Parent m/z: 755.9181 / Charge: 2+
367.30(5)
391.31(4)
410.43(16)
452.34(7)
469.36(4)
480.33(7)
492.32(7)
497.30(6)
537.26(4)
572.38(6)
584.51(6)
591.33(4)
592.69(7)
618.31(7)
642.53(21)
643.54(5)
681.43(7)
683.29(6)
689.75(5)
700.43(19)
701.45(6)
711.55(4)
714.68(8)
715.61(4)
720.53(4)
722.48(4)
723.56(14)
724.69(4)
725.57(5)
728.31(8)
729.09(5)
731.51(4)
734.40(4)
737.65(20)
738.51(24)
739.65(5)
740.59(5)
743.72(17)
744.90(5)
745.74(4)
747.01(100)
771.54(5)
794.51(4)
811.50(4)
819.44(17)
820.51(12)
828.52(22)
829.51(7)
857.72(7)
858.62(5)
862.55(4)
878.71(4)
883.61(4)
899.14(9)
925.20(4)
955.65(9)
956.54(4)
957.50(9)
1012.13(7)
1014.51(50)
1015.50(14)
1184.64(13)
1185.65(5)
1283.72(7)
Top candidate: QVVGIGEGAGANIVAR
Match confidence: 0.99
PTMs: none | Formula: C64H111N21O21 | Calculated monoisotopic mass: 1509.8263 Da | Precursor mass error: -3.1 ppm | Matched intensity: 49% | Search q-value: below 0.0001
Labelled peaks: 572.38 (y5), 700.43 (y7), 771.54 (y8), 828.52 (y9), 957.50 (y10), 1014.51 (y11), 1184.64 (y13), 1283.72 (y14), 642.53 (y14^2), 497.30 (b5), 367.30 (b4-NH3), 480.33 (b5-NH3), 537.26 (b6-NH3), 722.48 (b8-H2O), 469.36 (a5), 747.01 (precursor-H2O^2), 701.45 (y7 iso1), 829.51 (y9 iso1), 1015.50 (y11 iso1), 1185.65 (y13 iso1)

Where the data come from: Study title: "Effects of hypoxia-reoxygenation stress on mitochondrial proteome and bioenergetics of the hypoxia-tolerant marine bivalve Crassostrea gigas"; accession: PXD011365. Material from Magallana gigas was analysed. Sample details: material: gill mitochondria; extract: phosphoprotein-enriched mitochondrial proteins. The proteins underwent trypsin digestion. Expect fragment mass errors of up to 0.5 m/z.